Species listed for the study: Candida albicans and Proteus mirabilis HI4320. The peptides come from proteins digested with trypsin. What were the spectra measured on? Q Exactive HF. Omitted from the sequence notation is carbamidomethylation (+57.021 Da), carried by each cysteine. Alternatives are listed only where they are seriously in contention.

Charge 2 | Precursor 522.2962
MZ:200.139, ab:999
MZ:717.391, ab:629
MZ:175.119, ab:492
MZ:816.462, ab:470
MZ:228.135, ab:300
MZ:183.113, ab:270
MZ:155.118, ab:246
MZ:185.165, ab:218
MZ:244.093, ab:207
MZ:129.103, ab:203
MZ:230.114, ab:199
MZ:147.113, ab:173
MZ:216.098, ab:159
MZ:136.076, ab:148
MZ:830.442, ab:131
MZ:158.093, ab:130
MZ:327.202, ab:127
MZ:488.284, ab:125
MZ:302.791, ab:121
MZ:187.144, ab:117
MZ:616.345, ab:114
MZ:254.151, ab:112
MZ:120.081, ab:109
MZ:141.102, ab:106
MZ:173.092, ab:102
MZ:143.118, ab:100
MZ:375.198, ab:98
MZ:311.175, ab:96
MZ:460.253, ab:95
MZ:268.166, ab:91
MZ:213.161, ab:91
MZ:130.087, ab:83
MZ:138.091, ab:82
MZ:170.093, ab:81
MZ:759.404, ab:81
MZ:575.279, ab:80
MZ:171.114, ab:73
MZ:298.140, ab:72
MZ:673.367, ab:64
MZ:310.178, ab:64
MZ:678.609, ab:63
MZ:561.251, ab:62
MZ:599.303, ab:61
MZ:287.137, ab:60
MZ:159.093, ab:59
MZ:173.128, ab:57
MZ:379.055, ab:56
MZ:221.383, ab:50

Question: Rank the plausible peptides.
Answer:
1. NLVTQIAER	0.99

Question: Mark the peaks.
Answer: 200.139 -> a2+; 717.391 -> y6+; 175.119 -> y1+; 816.462 -> y7+; 228.135 -> b2+; 185.165 -> int(LV-CO); 230.114 -> int(TQ); 158.093 -> y1-NH3+; 327.202 -> b3+; 488.284 -> y4+; 616.345 -> y5+; 375.198 -> y3+; 213.161 -> int(LV); 310.178 -> b3-NH3+; 287.137 -> y2-NH3+

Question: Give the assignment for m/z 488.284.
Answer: m/z 488.284, ion y4+, the last 4 residues (IAER), charge 1+.